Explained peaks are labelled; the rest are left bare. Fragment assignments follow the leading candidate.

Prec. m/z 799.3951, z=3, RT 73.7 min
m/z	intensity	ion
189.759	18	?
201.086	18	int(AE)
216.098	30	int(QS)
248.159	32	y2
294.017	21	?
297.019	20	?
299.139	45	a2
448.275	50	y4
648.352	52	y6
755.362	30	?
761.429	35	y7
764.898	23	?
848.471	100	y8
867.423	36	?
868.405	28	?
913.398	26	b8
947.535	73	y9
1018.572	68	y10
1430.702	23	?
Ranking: {"YYQSSGQVYSSQAVSLAESLTK": "probable, 90%"}
Formula: C105H162N26O38; Error: +3.8 ppm; Cleavages seen: 8 of 21

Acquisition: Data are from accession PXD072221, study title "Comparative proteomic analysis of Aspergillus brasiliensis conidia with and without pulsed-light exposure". Origin (species): Aspergillus brasiliensis CBS 101740. Conditions of this sample: strain: CBS 101740; material: conidia; treatment: untreated control; dose: 0 J/cm2. Enzymatic digestion was performed using trypsin. Instrument of acquisition: Q Exactive HF.